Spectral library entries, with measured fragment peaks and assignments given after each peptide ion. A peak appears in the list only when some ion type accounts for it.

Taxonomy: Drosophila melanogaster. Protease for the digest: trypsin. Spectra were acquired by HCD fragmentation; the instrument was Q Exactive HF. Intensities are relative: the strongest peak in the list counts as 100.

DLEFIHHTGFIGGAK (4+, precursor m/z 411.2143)
120.081;67 F immonium | 129.103;38 y1-H2O+ | 130.087;26 y1-NH3+ | 147.113;37 y1+ | 200.140;4 y2-H2O+ | 201.124;100 a2+ | 218.151;14 y2+ | 229.118;17 b2+ | 233.165;15 int. FI-CO | 249.124;11 int. EF-CO |
261.158;3 int. FI | 275.126;8 int. HH | 275.169;14 y3+ | 277.120;5 int. EF | 332.193;89 y4+ | 358.161;12 b3+ | 388.210;3 int. IHH | 398.221;6 int. FIH | 435.236;5 y9-H2O++ | 445.277;12 y5+ |
497.246;3 b8++ | 503.767;5 y10-H2O++ | 512.772;4 y10++ | 525.752;7 b9++ | 569.302;6 y11++ | 649.373;9 y7+ | 750.410;6 y8+ | 870.463;4 y9-NH3+ | 887.479;4 y9+
Estimated probability: 99%

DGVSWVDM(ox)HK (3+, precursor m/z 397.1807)
84.081;69 K-NH3 immonium | 88.040;53 a1+ | 110.072;17 H immonium | 129.102;63 y1-H2O+ | 130.087;48 y1-NH3+ | 145.062;30 a2+ | 147.113;94 y1+ | 159.092;37 W immonium | 173.056;31 b2+ | 284.170;16 y2+ |
431.209;36 y3+ | 482.237;39 y4-CH4SO+ | 546.235;78 y4+ | 581.308;52 y5-CH4SO+ | 645.308;100 y5+
Estimated probability: 99%

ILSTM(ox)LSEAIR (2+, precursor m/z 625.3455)
102.056;9 E immonium | 175.119;22 y1+ | 199.181;90 a2+ | 227.176;41 b2+ | 288.203;9 y2+ | 359.241;10 y3+ | 418.222;6 y7++ | 488.282;7 y4+ | 575.317;53 y5+ | 688.404;65 y6+ |
771.439;16 y7-CH4SO+ | 835.437;26 y7+ | 872.486;16 y8-CH4SO+ | 936.494;22 y8+ | 959.516;78 y9-CH4SO+ | 1005.505;8 y9-H2O+ | 1023.519;100 y9+ | 1136.600;9 y10+
Estimated probability: 99%

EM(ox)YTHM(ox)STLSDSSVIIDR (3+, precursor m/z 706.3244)
173.129;31 int. LS-CO | 175.119;30 y1+ | 201.124;13 int. LS | 277.084;8 b2+ | 403.232;39 y3+ | 498.184;11 b8-H2O++ | 516.315;78 y4+ | 615.383;49 y5+ | 702.412;44 y6+ | 789.452;43 y7+ |
807.275;13 b6-H2O+ | 904.479;43 y8+ | 991.508;100 y9+ | 995.358;26 b8-H2O+ | 1013.366;14 b8+ | 1104.605;21 y10+ | 1108.454;16 b9-H2O+
Estimated probability: 99%